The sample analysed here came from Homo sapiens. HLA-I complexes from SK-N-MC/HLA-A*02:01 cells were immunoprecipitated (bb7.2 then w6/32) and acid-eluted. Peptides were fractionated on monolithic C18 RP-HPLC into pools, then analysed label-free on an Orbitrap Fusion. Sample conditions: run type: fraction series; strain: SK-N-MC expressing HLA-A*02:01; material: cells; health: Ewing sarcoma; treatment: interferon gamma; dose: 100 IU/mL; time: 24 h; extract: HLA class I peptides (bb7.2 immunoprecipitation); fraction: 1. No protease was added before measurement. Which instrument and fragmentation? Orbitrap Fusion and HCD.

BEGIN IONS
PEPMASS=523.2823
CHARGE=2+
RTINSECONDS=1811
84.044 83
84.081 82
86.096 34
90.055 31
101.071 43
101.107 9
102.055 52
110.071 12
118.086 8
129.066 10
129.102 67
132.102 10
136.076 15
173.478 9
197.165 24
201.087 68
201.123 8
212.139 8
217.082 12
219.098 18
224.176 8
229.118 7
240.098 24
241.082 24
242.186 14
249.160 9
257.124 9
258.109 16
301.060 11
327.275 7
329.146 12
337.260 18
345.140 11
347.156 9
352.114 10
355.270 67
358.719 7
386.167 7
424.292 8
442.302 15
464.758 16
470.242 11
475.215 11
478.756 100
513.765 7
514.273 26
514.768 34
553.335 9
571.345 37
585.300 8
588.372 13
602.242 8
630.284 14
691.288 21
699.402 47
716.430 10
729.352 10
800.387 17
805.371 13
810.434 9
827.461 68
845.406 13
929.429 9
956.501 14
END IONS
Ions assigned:
90.055: y1+
219.098: y2+
347.156: y3+
475.215: y4+
691.288: y6+
242.186: b2+
355.270: b3+
442.302: b4+
571.345: b5+
699.402: b6+
827.461: b7+
956.501: b8+
478.756: b8++
201.087: y2-H2O+
329.146: y3-H2O+
224.176: b2-H2O+
337.260: b3-H2O+
424.292: b4-H2O+
553.335: b5-H2O+
810.434: b7-NH3+
470.242: b8-NH3++
101.107: a1+
327.275: a3+
514.273: prec-H2O++
514.768: prec-NH3++
201.123: LS internal
217.082: SE internal
240.098: EQ-H2O internal
257.124: QQ internal
258.109: EQ internal
345.140: SEQ internal
386.167: EQQ internal
84.044: imm(E-H2O)
84.081: imm(K-NH3)
86.096: imm(L/I)
101.071: imm(Q)
102.055: imm(E)
Call: KLLSEQQEA (confidence 99%)
Molecular formula: C44H76N12O17 | Precursor mass error: +4.7 ppm | Intensity explained: 74% | Backbone bonds with an ion: 7 of 8 | Species: Homo sapiens